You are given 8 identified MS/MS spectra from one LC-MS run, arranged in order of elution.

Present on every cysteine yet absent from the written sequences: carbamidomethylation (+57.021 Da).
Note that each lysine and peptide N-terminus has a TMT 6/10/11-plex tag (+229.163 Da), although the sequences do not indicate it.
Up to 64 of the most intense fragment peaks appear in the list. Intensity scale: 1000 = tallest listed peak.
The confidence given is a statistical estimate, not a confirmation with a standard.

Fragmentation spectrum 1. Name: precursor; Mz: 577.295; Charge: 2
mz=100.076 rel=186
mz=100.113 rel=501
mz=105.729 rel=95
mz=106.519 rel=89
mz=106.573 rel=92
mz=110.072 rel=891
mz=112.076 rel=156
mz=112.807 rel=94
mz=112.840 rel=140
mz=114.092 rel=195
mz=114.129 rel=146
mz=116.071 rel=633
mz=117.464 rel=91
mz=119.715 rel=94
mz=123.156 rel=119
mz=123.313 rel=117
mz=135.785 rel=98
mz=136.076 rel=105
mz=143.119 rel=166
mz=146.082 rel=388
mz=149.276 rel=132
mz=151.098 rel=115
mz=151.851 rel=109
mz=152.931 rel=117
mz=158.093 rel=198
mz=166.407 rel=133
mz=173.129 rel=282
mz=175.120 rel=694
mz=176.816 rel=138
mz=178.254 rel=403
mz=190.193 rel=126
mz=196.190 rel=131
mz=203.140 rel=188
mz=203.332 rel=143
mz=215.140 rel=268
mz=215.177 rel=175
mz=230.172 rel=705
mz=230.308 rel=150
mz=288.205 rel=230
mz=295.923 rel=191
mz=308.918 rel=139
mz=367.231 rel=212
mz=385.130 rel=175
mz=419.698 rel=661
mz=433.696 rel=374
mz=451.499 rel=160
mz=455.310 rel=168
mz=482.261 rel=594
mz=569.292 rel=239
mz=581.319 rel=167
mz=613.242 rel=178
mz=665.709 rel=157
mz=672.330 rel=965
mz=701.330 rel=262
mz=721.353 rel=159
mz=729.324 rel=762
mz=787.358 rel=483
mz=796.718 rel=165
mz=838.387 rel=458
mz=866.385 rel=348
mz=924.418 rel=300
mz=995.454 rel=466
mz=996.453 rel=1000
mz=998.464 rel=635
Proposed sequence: HDSCHLR
Reliability: confident
Modified residues: only the fixed ones
Monoisotopic mass: 1152.5661 Da
Explained intensity: 42%
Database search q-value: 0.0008
Cleavage: one end was not made by the enzyme
Interpreted peaks:
m/z 110.072: Imm-H
m/z 158.093: y1-NH3
m/z 175.120: y1
m/z 230.172: cleaved tag
m/z 288.205: y2
m/z 367.231: b1
m/z 385.130: internal-SCH
m/z 433.696: b5++
m/z 482.261: b2
m/z 569.292: b3
m/z 672.330: y5
m/z 701.330: a4
m/z 729.324: b4
m/z 787.358: y6
m/z 838.387: a5
m/z 866.385: b5

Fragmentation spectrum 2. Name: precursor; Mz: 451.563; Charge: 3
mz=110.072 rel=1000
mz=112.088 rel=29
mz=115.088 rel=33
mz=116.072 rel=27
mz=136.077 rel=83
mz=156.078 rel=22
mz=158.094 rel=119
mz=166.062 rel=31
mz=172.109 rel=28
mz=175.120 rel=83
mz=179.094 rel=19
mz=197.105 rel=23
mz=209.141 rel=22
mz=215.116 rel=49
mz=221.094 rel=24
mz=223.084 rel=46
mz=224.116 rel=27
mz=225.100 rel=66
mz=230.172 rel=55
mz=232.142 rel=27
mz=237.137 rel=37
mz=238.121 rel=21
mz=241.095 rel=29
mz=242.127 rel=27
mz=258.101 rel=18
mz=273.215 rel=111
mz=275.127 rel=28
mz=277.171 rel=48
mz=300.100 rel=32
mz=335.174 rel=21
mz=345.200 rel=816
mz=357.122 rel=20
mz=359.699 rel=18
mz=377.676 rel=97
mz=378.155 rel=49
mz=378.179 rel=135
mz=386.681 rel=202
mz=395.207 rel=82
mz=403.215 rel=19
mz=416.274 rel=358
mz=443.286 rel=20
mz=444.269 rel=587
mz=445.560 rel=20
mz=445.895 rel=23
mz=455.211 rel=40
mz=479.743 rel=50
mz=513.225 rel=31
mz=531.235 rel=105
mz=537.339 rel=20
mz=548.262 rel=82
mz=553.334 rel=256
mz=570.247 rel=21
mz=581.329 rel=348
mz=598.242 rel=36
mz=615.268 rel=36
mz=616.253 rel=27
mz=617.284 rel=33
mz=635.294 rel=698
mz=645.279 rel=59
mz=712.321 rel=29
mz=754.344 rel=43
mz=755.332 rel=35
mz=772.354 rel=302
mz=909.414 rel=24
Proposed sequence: DVHHSH[+15.9949]YGR
Reliability: probable
Modified residues: oxidation on H6
Monoisotopic mass: 1351.6584 Da
Explained intensity: 89%
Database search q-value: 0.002
Interpreted peaks:
m/z 110.072: Imm-H
m/z 112.088: Imm-R-NH3
m/z 136.077: Imm-Y
m/z 158.094: y1-NH3
m/z 175.120: y1
m/z 197.105: internal-HS-CO
m/z 209.141: internal-VH-CO
m/z 215.116: y2-NH3
m/z 221.094: internal-YG
m/z 223.084: internal-SH[+15.9949]-H2O
m/z 225.100: internal-HS
m/z 230.172: cleaved tag
m/z 232.142: y2
m/z 237.137: internal-VH
m/z 241.095: internal-SH[+15.9949]
m/z 275.127: internal-HH
m/z 345.200: b1
m/z 359.699: b4++
m/z 377.676: y6-H2O++
m/z 378.155: internal-HSH[+15.9949]
m/z 378.179: y3-NH3
m/z 386.681: y6++
m/z 395.207: y3
m/z 403.215: b5++
m/z 416.274: a2
m/z 444.269: b2
m/z 445.560: precursor-H2O+++
m/z 445.895: precursor-H2O+++ isotope
m/z 455.211: y7++
m/z 479.743: b6++
m/z 531.235: y4-NH3
m/z 548.262: y4
m/z 553.334: a3
m/z 581.329: b3
m/z 617.284: y5-H2O
m/z 635.294: y5
m/z 754.344: y6-H2O
m/z 755.332: y6-NH3
m/z 772.354: y6
m/z 909.414: y7

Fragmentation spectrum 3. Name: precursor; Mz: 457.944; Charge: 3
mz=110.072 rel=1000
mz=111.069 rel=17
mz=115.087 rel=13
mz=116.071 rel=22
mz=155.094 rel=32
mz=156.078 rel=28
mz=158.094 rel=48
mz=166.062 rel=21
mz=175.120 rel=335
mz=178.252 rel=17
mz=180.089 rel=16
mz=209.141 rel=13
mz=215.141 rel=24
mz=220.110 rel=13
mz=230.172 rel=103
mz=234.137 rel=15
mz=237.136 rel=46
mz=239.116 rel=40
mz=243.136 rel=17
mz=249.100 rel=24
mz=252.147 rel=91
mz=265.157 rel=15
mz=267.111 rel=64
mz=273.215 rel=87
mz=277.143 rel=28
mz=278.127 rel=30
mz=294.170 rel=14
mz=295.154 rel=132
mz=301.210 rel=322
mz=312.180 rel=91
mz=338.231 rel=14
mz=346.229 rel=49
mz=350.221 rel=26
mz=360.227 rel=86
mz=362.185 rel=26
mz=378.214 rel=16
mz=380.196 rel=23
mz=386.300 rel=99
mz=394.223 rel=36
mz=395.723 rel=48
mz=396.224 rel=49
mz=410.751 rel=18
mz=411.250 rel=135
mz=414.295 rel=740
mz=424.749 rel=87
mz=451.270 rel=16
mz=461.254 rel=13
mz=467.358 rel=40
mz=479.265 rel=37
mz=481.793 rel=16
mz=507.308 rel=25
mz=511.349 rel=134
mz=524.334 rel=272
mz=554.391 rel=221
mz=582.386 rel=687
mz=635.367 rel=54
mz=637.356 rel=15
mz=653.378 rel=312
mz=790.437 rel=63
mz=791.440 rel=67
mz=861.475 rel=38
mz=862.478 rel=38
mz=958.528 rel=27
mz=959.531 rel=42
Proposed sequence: ALPAHELVHR
Reliability: confident
Modified residues: only the fixed ones
Monoisotopic mass: 1370.7986 Da
Explained intensity: 89%
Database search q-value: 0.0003
Cleavage: one end was not made by the enzyme
Interpreted peaks:
m/z 110.072: Imm-H
m/z 158.094: y1-NH3
m/z 175.120: y1
m/z 209.141: internal-VH-CO
m/z 215.141: internal-EL-CO
m/z 230.172: cleaved tag
m/z 237.136: internal-VH
m/z 239.116: internal-HE-CO
m/z 243.136: internal-EL
m/z 249.100: internal-HE-H2O
m/z 267.111: internal-HE
m/z 273.215: a1
m/z 294.170: y2-H2O
m/z 295.154: y2-NH3
m/z 301.210: b1
m/z 312.180: y2
m/z 350.221: internal-LVH
m/z 360.227: b5++
m/z 362.185: internal-HEL-H2O
m/z 380.196: internal-HEL
m/z 386.300: a2
m/z 394.223: y3-NH3
m/z 395.723: y6++
m/z 396.224: y6++ isotope
m/z 411.250: y3
m/z 414.295: b2
m/z 424.749: b6++
m/z 479.265: internal-HELV
m/z 507.308: y4-NH3
m/z 511.349: b3
m/z 524.334: y4
m/z 554.391: a4
m/z 582.386: b4
m/z 635.367: y5-H2O
m/z 653.378: y5
m/z 790.437: y6
m/z 861.475: y7
m/z 862.478: y7 isotope
m/z 958.528: y8

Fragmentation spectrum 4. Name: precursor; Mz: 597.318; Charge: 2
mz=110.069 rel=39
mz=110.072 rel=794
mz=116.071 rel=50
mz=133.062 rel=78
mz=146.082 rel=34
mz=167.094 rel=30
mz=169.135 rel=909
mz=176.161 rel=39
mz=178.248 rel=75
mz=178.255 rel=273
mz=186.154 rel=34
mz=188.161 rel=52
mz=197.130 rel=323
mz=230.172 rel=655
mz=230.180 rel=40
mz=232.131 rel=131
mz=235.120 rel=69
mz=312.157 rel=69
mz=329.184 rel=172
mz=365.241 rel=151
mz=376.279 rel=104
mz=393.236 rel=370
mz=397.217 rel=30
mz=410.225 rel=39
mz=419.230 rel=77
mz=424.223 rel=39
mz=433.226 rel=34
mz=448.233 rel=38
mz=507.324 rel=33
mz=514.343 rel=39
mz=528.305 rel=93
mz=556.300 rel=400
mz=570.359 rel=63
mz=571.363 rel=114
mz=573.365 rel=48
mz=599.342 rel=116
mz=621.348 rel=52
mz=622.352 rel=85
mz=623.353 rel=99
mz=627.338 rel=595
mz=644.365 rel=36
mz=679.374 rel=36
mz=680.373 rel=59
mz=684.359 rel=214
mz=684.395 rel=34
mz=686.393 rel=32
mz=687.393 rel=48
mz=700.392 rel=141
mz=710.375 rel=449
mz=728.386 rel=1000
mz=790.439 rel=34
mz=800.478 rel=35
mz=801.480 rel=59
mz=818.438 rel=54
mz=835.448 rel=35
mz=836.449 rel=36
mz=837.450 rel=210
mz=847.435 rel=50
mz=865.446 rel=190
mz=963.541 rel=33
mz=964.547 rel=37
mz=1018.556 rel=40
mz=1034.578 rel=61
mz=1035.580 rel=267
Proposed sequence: YYATHPVN
Reliability: confident
Modified residues: only the fixed ones
Monoisotopic mass: 1192.6080 Da
Explained intensity: 73%
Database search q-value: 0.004
Cleavage: one end was not made by the enzyme
Interpreted peaks:
m/z 110.072: Imm-H
m/z 133.062: y1
m/z 169.135: internal-PV-CO
m/z 197.130: internal-PV
m/z 230.172: cleaved tag
m/z 232.131: y2
m/z 235.120: internal-HP
m/z 312.157: y3-NH3
m/z 329.184: y3
m/z 365.241: a1
m/z 393.236: b1
m/z 424.223: b5-H2O++
m/z 433.226: b5++
m/z 448.233: y4-H2O
m/z 528.305: a2
m/z 556.300: b2
m/z 599.342: a3
m/z 627.338: b3
m/z 700.392: a4
m/z 710.375: b4-H2O
m/z 728.386: b4
m/z 837.450: a5
m/z 847.435: b5-H2O
m/z 865.446: b5

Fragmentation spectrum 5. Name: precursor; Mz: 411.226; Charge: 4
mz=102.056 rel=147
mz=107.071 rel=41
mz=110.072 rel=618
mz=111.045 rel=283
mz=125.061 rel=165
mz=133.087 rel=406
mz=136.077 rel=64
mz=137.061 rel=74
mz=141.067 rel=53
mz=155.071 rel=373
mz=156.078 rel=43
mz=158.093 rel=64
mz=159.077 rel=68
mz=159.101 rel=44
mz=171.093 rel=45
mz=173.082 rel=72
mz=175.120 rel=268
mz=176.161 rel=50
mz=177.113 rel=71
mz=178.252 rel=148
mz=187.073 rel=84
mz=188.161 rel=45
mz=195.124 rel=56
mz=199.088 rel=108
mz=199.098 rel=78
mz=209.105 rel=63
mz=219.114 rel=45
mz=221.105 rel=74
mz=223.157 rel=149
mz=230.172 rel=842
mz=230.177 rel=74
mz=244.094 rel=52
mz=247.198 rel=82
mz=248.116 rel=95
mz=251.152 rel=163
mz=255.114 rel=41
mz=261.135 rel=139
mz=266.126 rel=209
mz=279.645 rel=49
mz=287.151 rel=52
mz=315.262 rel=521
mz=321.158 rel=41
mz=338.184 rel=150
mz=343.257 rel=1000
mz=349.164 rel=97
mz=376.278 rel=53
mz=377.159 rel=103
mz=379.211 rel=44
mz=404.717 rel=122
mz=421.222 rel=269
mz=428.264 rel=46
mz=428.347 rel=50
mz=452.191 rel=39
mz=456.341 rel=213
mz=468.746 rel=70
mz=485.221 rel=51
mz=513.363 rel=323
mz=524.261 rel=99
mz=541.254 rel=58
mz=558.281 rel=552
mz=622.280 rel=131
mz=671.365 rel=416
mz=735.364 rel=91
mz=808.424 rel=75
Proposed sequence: LLGEGAHLHM[+15.9949]YR
Reliability: confident
Modified residues: oxidation on M10
Monoisotopic mass: 1640.8660 Da
Explained intensity: 61%
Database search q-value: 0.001
Cleavage: one end was not made by the enzyme
Interpreted peaks:
m/z 102.056: Imm-E
m/z 110.072: Imm-H
m/z 136.077: Imm-Y
m/z 158.093: y1-NH3
m/z 175.120: y1
m/z 230.172: cleaved tag
m/z 244.094: internal-GEG
m/z 266.126: internal-GAH
m/z 315.262: a1
m/z 321.158: y2-NH3
m/z 338.184: y2
m/z 343.257: b1
m/z 379.211: internal-GAHL
m/z 421.222: y3-CH4SO
m/z 428.347: a2
m/z 456.341: b2
m/z 485.221: y3
m/z 513.363: b3
m/z 558.281: y4-CH4SO
m/z 622.280: y4
m/z 671.365: y5-CH4SO
m/z 735.364: y5
m/z 808.424: y6-CH4SO

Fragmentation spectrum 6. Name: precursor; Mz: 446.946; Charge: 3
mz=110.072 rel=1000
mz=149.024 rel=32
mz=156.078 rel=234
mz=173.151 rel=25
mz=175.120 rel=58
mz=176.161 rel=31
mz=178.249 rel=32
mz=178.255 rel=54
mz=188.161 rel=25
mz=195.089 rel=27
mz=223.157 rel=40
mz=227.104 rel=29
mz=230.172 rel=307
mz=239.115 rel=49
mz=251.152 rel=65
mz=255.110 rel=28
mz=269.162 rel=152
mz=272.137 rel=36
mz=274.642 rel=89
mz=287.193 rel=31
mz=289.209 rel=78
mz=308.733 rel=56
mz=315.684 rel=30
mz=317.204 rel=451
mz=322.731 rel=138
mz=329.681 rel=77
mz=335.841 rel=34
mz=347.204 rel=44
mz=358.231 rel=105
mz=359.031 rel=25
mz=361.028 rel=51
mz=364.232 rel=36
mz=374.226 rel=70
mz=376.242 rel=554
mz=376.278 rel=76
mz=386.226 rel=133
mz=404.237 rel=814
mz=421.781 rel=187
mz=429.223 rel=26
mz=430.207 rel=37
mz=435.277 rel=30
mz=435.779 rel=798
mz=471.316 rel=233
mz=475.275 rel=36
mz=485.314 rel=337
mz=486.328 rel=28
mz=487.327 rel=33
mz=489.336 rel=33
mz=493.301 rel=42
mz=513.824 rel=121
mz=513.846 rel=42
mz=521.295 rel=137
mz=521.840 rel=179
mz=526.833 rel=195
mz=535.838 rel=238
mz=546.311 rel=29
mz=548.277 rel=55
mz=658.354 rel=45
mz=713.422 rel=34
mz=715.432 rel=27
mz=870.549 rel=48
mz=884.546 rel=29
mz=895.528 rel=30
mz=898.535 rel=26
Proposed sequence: GKPEVTHL
Reliability: probable
Modified residues: only the fixed ones
Monoisotopic mass: 1337.8073 Da
Explained intensity: 41%
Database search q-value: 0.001
Cleavage: one end was not made by the enzyme
Interpreted peaks:
m/z 110.072: Imm-H
m/z 230.172: cleaved tag
m/z 251.152: y2-H2O
m/z 269.162: y2
m/z 287.193: b1
m/z 322.731: b2++
m/z 435.779: b4++
m/z 485.314: b5++
m/z 526.833: b6-H2O++
m/z 535.838: b6++
m/z 870.549: b4

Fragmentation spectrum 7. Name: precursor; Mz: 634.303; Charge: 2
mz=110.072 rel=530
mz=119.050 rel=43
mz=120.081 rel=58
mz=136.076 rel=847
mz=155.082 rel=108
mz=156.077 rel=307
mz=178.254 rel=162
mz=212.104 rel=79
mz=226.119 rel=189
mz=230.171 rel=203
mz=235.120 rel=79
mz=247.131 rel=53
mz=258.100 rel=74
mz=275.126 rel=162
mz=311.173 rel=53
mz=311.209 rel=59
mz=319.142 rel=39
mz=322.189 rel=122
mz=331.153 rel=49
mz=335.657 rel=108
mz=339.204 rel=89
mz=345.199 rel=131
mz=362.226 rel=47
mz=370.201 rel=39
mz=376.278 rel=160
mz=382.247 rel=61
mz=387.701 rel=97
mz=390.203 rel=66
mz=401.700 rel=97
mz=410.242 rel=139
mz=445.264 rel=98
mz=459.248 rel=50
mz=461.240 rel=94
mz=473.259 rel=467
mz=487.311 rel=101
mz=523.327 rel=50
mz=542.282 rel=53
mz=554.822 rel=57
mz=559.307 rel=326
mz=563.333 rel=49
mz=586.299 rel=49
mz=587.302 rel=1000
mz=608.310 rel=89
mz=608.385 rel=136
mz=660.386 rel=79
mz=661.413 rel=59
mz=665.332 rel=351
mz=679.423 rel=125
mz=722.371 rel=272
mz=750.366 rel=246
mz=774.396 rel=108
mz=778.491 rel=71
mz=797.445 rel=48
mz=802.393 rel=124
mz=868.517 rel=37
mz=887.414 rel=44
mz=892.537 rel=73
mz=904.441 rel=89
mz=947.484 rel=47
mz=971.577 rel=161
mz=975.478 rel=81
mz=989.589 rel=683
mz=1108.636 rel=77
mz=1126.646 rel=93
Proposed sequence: CAFGHFYH
Reliability: probable
Modified residues: only the fixed ones
Monoisotopic mass: 1266.5807 Da
Explained intensity: 30%
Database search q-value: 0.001
Cleavage: one end was not made by the enzyme
Interpreted peaks:
m/z 110.072: Imm-H
m/z 120.081: Imm-F
m/z 136.076: Imm-Y
m/z 156.077: y1
m/z 230.171: cleaved tag
m/z 319.142: y2
m/z 390.203: b1
m/z 401.700: b5++
m/z 461.240: b2
m/z 608.310: b3
m/z 665.332: b4
m/z 774.396: a5
m/z 802.393: b5

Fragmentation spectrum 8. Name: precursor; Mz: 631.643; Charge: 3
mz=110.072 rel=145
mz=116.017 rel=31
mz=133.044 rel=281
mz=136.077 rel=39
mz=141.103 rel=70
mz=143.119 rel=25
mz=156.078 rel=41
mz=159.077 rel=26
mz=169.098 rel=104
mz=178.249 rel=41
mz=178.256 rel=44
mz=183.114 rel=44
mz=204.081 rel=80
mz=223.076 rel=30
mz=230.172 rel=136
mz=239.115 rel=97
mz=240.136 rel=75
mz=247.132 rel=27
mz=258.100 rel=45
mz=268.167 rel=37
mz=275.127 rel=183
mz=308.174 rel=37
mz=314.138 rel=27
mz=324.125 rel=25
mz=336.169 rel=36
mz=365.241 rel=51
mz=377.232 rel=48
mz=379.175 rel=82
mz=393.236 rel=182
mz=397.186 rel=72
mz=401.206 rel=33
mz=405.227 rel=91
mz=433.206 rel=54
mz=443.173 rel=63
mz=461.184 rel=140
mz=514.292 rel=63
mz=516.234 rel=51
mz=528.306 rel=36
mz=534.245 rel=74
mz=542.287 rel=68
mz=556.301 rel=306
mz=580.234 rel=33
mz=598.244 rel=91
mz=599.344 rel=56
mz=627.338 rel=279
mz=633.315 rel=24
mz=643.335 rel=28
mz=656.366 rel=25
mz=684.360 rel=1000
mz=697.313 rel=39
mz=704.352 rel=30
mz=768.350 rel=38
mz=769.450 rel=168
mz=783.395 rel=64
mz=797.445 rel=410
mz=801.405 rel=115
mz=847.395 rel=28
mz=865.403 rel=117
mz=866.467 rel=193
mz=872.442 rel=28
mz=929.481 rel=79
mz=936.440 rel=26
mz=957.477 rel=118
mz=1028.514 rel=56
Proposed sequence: YYAGLCAPAVHHTM[+15.9949]G
Reliability: confident
Modified residues: oxidation on M14
Monoisotopic mass: 1891.8912 Da
Explained intensity: 85%
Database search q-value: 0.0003
Cleavage: one end was not made by the enzyme
Interpreted peaks:
m/z 110.072: Imm-H
m/z 133.044: Imm-C(cam)
m/z 136.077: Imm-Y
m/z 141.103: internal-AP-CO
m/z 159.077: y2-CH4SO
m/z 169.098: internal-AP
m/z 223.076: y2
m/z 230.172: cleaved tag
m/z 239.115: internal-HT
m/z 240.136: internal-APA
m/z 247.132: internal-HH-CO
m/z 268.167: internal-PAV
m/z 275.127: internal-HH
m/z 308.174: internal-AVH
m/z 324.125: y3
m/z 365.241: a1
m/z 393.236: b1
m/z 397.186: y4-CH4SO
m/z 401.206: y8-CH4SO++
m/z 405.227: internal-PAVH
m/z 433.206: y8++
m/z 443.173: y4-H2O
m/z 461.184: y4
m/z 528.306: a2
m/z 534.245: y5-CH4SO
m/z 542.287: internal-PAVHH
m/z 556.301: b2
m/z 580.234: y5-H2O
m/z 598.244: y5
m/z 599.344: a3
m/z 627.338: b3
m/z 633.315: y6-CH4SO
m/z 643.335: internal-PAVHHT
m/z 656.366: a4
m/z 684.360: b4
m/z 697.313: y6
m/z 704.352: y7-CH4SO
m/z 768.350: y7
m/z 769.450: a5
m/z 797.445: b5
m/z 801.405: y8-CH4SO
m/z 847.395: y8-H2O
m/z 865.403: y8
m/z 872.442: y9-CH4SO
m/z 929.481: a6
m/z 936.440: y9
m/z 957.477: b6
m/z 1028.514: b7

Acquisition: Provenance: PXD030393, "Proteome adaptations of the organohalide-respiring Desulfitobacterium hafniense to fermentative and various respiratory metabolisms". The sample was prepared from Desulfitobacterium hafniense DCB-2. The protease here was trypsin. Mass spectrometer: Orbitrap Fusion Lumos. Fragmentation method: HCD.